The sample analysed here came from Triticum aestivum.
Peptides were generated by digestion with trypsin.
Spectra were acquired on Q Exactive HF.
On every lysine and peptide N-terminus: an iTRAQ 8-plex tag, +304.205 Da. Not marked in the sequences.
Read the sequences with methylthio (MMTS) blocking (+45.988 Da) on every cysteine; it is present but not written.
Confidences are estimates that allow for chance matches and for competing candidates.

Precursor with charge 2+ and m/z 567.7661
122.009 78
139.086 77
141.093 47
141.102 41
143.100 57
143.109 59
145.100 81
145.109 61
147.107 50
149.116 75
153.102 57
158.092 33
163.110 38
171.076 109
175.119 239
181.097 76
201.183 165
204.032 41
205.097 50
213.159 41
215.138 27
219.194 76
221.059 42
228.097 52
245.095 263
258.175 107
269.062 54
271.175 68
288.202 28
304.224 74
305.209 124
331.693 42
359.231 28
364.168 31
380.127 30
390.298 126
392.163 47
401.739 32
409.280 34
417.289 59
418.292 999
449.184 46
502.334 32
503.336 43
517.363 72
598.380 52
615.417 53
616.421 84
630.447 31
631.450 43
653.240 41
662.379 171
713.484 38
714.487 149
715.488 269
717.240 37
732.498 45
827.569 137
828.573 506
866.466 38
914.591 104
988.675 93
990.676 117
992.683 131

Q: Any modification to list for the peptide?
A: Yes - oxidation on M3.

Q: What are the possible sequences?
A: LPM[+15.9949]FGCT
Estimated confidence: highly likely
Close rivals: -

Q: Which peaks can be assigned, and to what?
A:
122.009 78 unknown
139.086 77 unknown
141.093 47 unknown
141.102 41 unknown
143.100 57 unknown
143.109 59 unknown
145.100 81 unknown
145.109 61 unknown
147.107 50 unknown
149.116 75 unknown
153.102 57 unknown
158.092 33 unknown
163.110 38 unknown
171.076 109 unknown
175.119 239 unknown
181.097 76 unknown
201.183 165 unknown
204.032 41 unknown
205.097 50 unknown
213.159 41 unknown
215.138 27 unknown
219.194 76 unknown
221.059 42 unknown
228.097 52 unknown
245.095 263 unknown
258.175 107 unknown
269.062 54 y2
271.175 68 unknown
288.202 28 unknown
304.224 74 unknown
305.209 124 tag ion
331.693 42 unknown
359.231 28 unknown
364.168 31 unknown
380.127 30 unknown
390.298 126 a1
392.163 47 internal-PM[+15.9949]F
401.739 32 unknown
409.280 34 unknown
417.289 59 unknown
418.292 999 b1
449.184 46 internal-PM[+15.9949]FG
502.334 32 unknown
503.336 43 unknown
517.363 72 unknown
598.380 52 b3-64
615.417 53 unknown
616.421 84 unknown
630.447 31 unknown
631.450 43 unknown
653.240 41 y6-64
662.379 171 b3
713.484 38 unknown
714.487 149 unknown
715.488 269 unknown
717.240 37 y6
732.498 45 unknown
827.569 137 unknown
828.573 506 unknown
866.466 38 b5
914.591 104 unknown
988.675 93 unknown
990.676 117 unknown
992.683 131 unknown

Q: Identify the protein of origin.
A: Ribulose bisphosphate carboxylase small subunit, chloroplastic 1 (RBCS1, P00871), residues 117 to 123; number of other genes with the same peptide: 12.